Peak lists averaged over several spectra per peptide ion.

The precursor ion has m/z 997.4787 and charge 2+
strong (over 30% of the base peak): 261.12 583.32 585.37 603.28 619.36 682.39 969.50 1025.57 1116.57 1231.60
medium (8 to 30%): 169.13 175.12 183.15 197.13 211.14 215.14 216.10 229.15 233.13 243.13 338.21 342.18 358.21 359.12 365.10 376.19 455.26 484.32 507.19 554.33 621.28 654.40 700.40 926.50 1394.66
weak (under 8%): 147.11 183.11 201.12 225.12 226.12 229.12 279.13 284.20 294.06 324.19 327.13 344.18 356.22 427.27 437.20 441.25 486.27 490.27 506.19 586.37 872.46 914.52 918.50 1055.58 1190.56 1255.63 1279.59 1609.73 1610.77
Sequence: ELLSQY[Nitrosyl]DFPGDDTPIVR (prob. 0.99)
Molecular formula: C88H132N22O31
Bond coverage: 10 of 16
Assigned peaks: 175.12 (y1 +R), 484.32 (y4 +PIV), 585.37 (y5 +T), 700.40 (y6 +D), 872.46 (y8 +GD), 969.50 (y9 +P), 1116.57 (y10 +F), 1231.60 (y11 +D), 243.13 (b2 +EL), 356.22 (b3 +L), 682.39 (y6-H2O), 225.12 (b2-H2O), 338.21 (b3-H2O), 215.14 (a2), 586.37 (y5 13C)

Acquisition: This sample is of Escherichia coli origin. The experiment used HCD for fragmentation.